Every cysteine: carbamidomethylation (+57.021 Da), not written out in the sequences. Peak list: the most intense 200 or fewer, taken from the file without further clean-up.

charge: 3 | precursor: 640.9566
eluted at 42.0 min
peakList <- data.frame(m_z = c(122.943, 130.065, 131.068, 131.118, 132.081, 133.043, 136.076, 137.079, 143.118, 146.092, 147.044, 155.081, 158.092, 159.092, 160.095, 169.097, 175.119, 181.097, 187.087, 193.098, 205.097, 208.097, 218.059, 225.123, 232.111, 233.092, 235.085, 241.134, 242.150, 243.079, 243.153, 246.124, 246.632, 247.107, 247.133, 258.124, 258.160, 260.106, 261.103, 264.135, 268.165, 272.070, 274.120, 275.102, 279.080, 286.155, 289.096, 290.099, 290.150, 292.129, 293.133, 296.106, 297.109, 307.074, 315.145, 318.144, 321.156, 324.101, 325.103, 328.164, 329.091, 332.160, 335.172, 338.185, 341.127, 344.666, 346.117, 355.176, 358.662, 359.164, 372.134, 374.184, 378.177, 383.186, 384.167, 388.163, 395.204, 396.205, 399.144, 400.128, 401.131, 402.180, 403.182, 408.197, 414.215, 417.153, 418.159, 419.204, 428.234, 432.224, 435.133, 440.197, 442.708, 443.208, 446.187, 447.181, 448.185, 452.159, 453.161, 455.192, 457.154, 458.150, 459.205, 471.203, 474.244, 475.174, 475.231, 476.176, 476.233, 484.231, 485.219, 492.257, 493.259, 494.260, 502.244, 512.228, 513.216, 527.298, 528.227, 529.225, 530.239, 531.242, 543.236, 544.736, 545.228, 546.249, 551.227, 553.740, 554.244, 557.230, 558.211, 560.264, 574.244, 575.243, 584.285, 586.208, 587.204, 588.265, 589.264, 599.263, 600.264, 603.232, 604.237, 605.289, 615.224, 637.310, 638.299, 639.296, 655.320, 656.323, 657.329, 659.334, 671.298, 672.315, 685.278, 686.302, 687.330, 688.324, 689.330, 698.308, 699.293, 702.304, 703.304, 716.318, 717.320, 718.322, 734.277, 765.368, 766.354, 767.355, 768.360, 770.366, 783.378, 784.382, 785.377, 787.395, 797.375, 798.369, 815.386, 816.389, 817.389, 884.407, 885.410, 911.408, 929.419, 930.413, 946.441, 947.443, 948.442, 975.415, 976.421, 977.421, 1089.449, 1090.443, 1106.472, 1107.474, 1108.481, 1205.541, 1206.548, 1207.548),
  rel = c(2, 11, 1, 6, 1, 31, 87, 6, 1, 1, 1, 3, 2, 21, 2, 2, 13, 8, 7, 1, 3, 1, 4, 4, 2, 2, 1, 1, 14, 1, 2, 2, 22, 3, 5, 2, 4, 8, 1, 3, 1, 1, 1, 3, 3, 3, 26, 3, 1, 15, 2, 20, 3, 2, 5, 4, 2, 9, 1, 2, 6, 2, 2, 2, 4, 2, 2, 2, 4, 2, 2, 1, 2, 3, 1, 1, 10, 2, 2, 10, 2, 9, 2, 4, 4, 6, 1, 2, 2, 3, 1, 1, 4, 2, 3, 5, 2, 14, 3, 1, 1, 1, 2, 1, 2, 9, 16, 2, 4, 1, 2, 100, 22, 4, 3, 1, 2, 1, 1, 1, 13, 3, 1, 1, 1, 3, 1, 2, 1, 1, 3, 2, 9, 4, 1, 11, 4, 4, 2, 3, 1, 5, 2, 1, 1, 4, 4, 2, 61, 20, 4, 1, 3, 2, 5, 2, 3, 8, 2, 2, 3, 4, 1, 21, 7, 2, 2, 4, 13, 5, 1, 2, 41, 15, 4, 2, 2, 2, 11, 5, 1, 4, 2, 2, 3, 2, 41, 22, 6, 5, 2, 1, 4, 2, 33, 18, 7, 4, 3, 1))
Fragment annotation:
| m/z | ion |
|---|---|
| 133.04 | immonium C(cam) |
| 136.08 | immonium Y |
| 137.08 | immonium Y M+1 |
| 155.08 | int PG |
| 158.09 | y1-NH3 |
| 159.09 | immonium W |
| 160.10 | immonium W M+1 |
| 175.12 | y1 |
| 218.06 | int CG |
| 225.12 | b2-NH3 |
| 232.11 | int VC-CO |
| 242.15 | b2 |
| 243.15 | b2 M+1 |
| 246.63 | y4^2 |
| 247.13 | y4^2 M+1 |
| 258.12 | int AW |
| 258.16 | int WV-CO |
| 260.11 | int VC |
| 261.10 | int QC-CO |
| 264.14 | int YQ-CO |
| 286.16 | int WV |
| 289.10 | int QC |
| 290.10 | int QC M+1 |
| 292.13 | int YQ |
| 293.13 | int YQ M+1 |
| 296.11 | int CY-CO |
| 297.11 | int CY-CO M+1 |
| 315.15 | int GAW |
| 318.14 | int YPG |
| 321.16 | y2-NH3 |
| 324.10 | int CY |
| 325.10 | int CY M+1 |
| 328.16 | y5^2 |
| 338.19 | y2 |
| 346.12 | int QCG |
| 374.18 | a3 |
| 378.18 | y3-NH3 |
| 384.17 | b3-H2O |
| 395.20 | y3 |
| 396.21 | y3 M+1 |
| 402.18 | b3 |
| 403.18 | b3 M+1 |
| 414.22 | int GAWV |
| 417.15 | int QCGA |
| 418.16 | int QCGA M+1 |
| 446.19 | int WVC |
| 452.16 | int CYQ |
| 453.16 | int CYQ M+1 |
| 455.19 | int YQY |
| 459.21 | b4 |
| 474.24 | y4-H2O |
| 475.17 | int CGAW |
| 475.23 | y4-NH3 |
| 476.18 | int CGAW M+1 |
| 476.23 | y4-NH3 M+1 |
| 492.26 | y4 |
| 493.26 | y4 M+1 |
| 494.26 | y4 M+2 |
| 502.24 | a5 |
| 512.23 | b5-H2O |
| 513.22 | b5-NH3 |
| 530.24 | b5 |
| 531.24 | b5 M+1 |
| 545.23 | y8-NH3^2 |
| 551.23 | int VCYQ |
| 553.74 | y8^2 |
| 554.24 | y8^2 M+1 |
| 615.22 | int CYQY |
| 638.30 | y5-NH3 |
| 639.30 | y5-NH3 M+1 |
| 655.32 | y5 |
| 656.32 | y5 M+1 |
| 657.33 | y5 M+2 |
| 688.32 | a6 |
| 689.33 | a6 M+1 |
| 698.31 | b6-H2O |
| 699.29 | b6-NH3 |
| 716.32 | b6 |
| 717.32 | b6 M+1 |
| 718.32 | b6 M+2 |
| 766.35 | y6-NH3 |
| 767.36 | y6-NH3 M+1 |
| 768.36 | y6-NH3 M+2 |
| 783.38 | y6 |
| 784.38 | y6 M+1 |
| 787.40 | a7 |
| 797.38 | b7-H2O |
| 815.39 | b7 |
| 816.39 | b7 M+1 |
| 817.39 | b7 M+2 |
| 929.42 | y7-NH3 |
| 946.44 | y7 |
| 947.44 | y7 M+1 |
| 948.44 | y7 M+2 |
| 975.42 | b8 |
| 976.42 | b8 M+1 |
| 977.42 | b8 M+2 |
| 1089.45 | y8-NH3 |
| 1106.47 | y8 |
| 1107.47 | y8 M+1 |
| 1108.48 | y8 M+2 |
| 1205.54 | y9 |
| 1206.55 | y9 M+1 |
| 1207.55 | y9 M+2 |
Best match: IQCGAWVCYQYPGYR
Estimated probability: 0.99
Modifications: only the fixed ones; Monoisotopic mass: 1919.8447 Da; Share of listed intensity explained: 79%; Backbone bonds with an ion: 13 of 14; Protein's organism: Bos taurus

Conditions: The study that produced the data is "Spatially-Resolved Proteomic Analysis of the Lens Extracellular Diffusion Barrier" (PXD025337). This sample is of Bos taurus origin. Experimental condition: material: lens cortex (laser capture microdissected). Protein cleavage by trypsin. The peptide ions were fragmented by HCD; the mass spectrometer was Q Exactive Plus.